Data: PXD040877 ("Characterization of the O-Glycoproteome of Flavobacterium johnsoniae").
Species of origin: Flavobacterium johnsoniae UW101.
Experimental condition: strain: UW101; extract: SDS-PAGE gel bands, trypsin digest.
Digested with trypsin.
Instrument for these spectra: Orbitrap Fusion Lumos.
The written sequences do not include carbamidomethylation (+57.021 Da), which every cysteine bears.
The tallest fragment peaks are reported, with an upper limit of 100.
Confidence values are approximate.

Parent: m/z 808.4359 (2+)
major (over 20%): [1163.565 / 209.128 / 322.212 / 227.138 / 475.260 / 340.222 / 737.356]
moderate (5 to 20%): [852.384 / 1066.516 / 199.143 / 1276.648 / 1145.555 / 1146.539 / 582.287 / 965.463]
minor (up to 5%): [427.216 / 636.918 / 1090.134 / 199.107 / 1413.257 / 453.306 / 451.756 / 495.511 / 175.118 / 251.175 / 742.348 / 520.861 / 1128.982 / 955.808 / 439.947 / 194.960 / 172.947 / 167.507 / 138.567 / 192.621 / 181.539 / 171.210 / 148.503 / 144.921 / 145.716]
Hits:
1) (+26.02)-LSLLPTLDFDAAASR (probable)
Explained intensity: 84%; Cleavages seen: 9 of 14; Species: Flavobacterium johnsoniae; Neutral mass: 1614.857 Da
Peak identities: {"y11": 1163.565, "b2-H2O": 209.128, "b3-H2O": 322.212, "b2": 227.138, "y5": 475.260, "b3": 340.222, "y7": 737.356, "y8": 852.384, "y10": 1066.516, "a2": 199.143, "y12": 1276.648, "y11-H2O": 1145.555, "y11-NH3": 1146.539, "y11 2+": 582.287, "y9": 965.463, "internal PTLD": 427.216, "internal PT": 199.107, "b4": 453.306, "y1": 175.118}